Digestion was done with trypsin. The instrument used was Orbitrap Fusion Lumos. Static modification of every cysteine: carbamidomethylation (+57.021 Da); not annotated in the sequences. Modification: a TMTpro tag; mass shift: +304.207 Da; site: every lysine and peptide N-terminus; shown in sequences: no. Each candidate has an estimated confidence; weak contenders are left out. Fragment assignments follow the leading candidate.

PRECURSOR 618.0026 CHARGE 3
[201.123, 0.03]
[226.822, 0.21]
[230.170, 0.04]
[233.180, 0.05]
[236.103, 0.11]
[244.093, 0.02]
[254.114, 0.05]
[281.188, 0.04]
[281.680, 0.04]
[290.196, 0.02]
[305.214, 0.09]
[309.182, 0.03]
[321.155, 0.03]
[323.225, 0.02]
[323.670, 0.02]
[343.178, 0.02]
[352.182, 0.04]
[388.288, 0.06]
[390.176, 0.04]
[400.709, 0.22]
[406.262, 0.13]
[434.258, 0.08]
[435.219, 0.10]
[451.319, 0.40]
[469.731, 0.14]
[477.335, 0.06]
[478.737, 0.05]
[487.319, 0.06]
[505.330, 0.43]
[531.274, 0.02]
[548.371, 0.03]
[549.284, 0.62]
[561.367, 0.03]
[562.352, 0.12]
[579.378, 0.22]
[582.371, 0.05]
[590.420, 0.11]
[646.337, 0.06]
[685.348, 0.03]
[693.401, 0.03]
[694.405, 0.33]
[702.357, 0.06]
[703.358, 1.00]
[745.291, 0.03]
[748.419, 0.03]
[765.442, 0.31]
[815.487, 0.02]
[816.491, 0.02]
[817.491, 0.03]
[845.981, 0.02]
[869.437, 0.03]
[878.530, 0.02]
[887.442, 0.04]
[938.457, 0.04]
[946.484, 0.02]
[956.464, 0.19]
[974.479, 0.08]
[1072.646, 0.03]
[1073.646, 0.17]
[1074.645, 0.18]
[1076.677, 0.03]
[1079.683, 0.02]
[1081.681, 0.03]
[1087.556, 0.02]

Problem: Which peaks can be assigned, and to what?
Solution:
451.319: y1
579.378: y2
290.196: y2++
694.405: y3
765.442: y4
878.530: y5
434.258: b1
549.284: b2
646.337: b3
703.358: b4
887.442: b6
974.479: b7
1087.556: b8
561.367: y2-H2O
562.352: y2-NH3
281.680: y2-NH3++
748.419: y4-NH3
531.274: b2-H2O
685.348: b4-H2O
869.437: b6-H2O
956.464: b7-H2O
406.262: a1
946.484: a7
201.123: int SL
244.093: int DQ
305.214: whole tag

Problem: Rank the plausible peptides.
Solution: EDPGPSSLADQK, firm

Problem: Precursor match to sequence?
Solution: Calc. m/z 618.0030, error -0.6 ppm.

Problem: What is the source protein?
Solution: Organic solvent tolerance-like N-terminal domain-containing protein (Bd0840, Q6MPL1), residues 60 to 71.

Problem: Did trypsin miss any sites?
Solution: It has none.